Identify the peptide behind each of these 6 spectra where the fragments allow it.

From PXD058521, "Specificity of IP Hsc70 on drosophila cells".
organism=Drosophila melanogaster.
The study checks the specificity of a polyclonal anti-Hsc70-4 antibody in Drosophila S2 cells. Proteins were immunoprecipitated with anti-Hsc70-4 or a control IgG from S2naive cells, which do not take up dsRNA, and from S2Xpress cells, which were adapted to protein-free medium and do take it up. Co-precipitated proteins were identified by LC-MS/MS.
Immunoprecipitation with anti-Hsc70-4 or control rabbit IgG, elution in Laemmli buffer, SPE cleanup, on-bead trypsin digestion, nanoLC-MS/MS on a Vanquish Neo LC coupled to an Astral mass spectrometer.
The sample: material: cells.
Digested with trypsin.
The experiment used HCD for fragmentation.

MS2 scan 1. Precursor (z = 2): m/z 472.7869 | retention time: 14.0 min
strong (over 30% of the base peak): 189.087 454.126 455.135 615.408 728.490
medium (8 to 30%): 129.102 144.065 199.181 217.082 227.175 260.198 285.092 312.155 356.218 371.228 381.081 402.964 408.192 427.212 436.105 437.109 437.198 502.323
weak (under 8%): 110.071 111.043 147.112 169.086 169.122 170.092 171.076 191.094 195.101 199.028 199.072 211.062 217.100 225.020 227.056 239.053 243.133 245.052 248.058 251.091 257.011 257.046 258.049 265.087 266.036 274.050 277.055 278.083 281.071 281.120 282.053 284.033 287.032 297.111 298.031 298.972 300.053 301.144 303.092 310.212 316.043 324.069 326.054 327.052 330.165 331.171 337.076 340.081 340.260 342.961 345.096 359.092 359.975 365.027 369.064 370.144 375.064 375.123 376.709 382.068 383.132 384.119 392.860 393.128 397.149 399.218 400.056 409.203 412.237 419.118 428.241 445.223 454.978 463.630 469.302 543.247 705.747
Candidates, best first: {"SEILIELK": "fairly confident, 90%"}
Modifications: none
Chemical formula: C43H77N9O14
Monoisotopic mass: 943.5590 Da
Precursor error: +0.3 ppm
Matched intensity: 27%
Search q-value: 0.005
Order not shown by the fragments: S1-E2, I5-E6
Ions assigned: y1-H2O+ at 129.102 | y1+ at 147.112 | a2+ at 189.087 | b2-H2O+ at 199.072 | b2+ at 217.082 | y2+ at 260.198 | b3-H2O+ at 312.155 | b3+ at 330.165 | internal-ILI at 340.260 | internal-EIL at 356.218 | y3-H2O+ at 371.228 | internal-EILI at 469.302 | y4+ at 502.323 | y5+ at 615.408 | y6+ at 728.490

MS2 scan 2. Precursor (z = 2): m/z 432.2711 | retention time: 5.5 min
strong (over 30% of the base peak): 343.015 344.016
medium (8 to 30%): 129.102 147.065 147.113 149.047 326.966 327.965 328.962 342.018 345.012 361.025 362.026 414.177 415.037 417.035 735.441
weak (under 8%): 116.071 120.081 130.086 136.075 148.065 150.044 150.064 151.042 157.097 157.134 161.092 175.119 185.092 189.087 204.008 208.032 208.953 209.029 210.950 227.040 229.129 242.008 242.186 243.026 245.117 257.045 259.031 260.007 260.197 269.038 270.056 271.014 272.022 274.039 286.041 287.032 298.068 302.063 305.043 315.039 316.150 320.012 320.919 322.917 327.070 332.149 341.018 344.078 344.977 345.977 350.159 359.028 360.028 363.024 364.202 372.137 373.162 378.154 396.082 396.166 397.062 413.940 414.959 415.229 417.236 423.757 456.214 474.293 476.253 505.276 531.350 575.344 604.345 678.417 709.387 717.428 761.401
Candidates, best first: {"KGFTAVLK": "fairly confident, 90%"}
Modifications: none
Chemical formula: C41H70N10O10
Monoisotopic mass: 862.5276 Da
Precursor error: +0.0 ppm
Matched intensity: 12%
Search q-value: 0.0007
Order not shown by the fragments: T4-A5
Ions assigned: immonium F at 120.081 | y1-H2O+ at 129.102 | y1-NH3+ at 130.086 | y1+ at 147.113 | y2-H2O+ at 242.186 | y2+ at 260.197 | p-NH3++ at 423.757 | b5+ at 505.276 | y5+ at 531.350 | b6+ at 604.345 | y6+ at 678.417 | b7+ at 717.428 | y7+ at 735.441

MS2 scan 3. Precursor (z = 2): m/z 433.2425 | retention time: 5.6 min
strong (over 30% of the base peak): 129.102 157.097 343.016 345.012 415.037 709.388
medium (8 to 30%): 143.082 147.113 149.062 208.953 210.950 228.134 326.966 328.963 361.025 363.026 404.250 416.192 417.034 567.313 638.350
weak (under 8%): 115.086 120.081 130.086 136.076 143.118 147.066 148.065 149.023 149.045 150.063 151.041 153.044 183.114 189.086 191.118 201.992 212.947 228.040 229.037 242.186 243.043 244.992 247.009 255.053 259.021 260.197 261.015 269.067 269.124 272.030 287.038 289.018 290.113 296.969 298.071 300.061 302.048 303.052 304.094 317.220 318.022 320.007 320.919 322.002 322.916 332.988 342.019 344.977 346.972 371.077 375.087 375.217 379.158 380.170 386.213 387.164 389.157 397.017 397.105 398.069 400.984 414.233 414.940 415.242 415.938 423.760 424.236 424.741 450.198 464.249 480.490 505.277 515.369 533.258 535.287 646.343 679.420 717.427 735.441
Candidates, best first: {"GVAAYSGIK": "confident, 99%"}
Modifications: none
Chemical formula: C39H64N10O12
Monoisotopic mass: 864.4705 Da
Precursor error: -0.1 ppm
Matched intensity: 35%
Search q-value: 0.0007
Order not shown by the fragments: G1-V2
Ions assigned: a2+ at 129.102 | y1-NH3+ at 130.086 | immonium Y at 136.076 | y1+ at 147.113 | b2+ at 157.097 | b3+ at 228.134 | y2-H2O+ at 242.186 | y2+ at 260.197 | y3+ at 317.220 | internal-AYSG at 379.158 | y4+ at 404.250 | p-H2O++ at 424.236 | y5+ at 567.313 | y6+ at 638.350 | y7+ at 709.388

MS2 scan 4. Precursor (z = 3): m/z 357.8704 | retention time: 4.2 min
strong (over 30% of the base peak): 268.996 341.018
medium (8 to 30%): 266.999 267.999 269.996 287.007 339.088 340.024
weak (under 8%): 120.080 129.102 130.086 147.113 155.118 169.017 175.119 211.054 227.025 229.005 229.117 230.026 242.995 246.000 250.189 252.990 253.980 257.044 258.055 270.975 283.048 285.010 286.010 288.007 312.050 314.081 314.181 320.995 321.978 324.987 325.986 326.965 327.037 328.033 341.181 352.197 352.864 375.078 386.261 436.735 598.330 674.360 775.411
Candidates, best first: {"KAPTGFHSVK": "fairly confident, 90%"}
Modifications: none
Chemical formula: C49H78N14O13
Monoisotopic mass: 1070.5873 Da
Precursor error: +1.9 ppm
Matched intensity: 4%
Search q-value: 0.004
Order not shown by the fragments: K1-A2, G5-V9
Ions assigned: immonium F at 120.080 | y1-H2O+ at 129.102 | y1-NH3+ at 130.086 | y1+ at 147.113 | p-NH3+++ at 352.197 | y8++ at 436.735 | y6+ at 674.360 | y7+ at 775.411

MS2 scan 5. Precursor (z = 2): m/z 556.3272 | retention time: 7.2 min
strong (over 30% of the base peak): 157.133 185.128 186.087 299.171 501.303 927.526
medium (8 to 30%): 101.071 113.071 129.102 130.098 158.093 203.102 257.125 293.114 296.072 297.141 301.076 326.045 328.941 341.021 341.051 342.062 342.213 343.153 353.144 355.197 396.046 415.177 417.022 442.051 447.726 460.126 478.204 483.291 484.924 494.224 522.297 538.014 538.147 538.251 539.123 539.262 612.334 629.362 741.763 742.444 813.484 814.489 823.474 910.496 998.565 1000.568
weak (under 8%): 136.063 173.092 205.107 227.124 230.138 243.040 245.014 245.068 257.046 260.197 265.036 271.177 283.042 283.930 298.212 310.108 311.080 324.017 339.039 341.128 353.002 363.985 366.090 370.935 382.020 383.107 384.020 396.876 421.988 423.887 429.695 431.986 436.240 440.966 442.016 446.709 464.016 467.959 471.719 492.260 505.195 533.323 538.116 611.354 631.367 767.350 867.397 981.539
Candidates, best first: {"LANALQPGSIK": "confident, 99%"}
Modifications: none
Chemical formula: C49H86N14O15
Monoisotopic mass: 1110.6397 Da
Precursor error: +0.1 ppm
Matched intensity: 37%
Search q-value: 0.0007
Order not shown by the fragments: P7-S9, I10-K11
Ions assigned: immonium Q at 101.071 | y1-H2O+ at 129.102 | a2+ at 157.133 | b2+ at 185.128 | internal-ANA at 257.125 | y2+ at 260.197 | a3+ at 271.177 | b3+ at 299.171 | internal-PGSI at 355.197 | b5+ at 483.291 | y5+ at 501.303 | b6+ at 611.354 | y6-NH3+ at 612.334 | y6+ at 629.362 | y7+ at 742.444 | y8+ at 813.484 | y9-NH3+ at 910.496 | y9+ at 927.526 | y10-NH3+ at 981.539 | y10+ at 998.565

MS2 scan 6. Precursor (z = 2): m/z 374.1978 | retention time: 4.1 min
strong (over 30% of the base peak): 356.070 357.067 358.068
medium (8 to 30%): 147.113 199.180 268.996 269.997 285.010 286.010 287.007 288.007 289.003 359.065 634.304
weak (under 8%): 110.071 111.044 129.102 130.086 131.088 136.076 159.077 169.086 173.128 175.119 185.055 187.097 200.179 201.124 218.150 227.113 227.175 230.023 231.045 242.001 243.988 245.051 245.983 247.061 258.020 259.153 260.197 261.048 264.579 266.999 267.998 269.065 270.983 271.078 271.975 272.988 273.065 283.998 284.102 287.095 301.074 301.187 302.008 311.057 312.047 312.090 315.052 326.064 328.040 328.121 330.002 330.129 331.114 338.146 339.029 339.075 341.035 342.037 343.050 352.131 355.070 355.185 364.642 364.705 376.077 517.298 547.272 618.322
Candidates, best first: {"ISAEEAK": "leaning, 80%"}
Ions assigned: y1-H2O+ at 129.102 | y1-NH3+ at 130.086 | y1-NH3+ iso1 at 131.088 | y1+ at 147.113 | a2+ at 173.128 | b2+ at 201.124 | y2+ at 218.150 | y5+ at 547.272 | y6+ at 634.304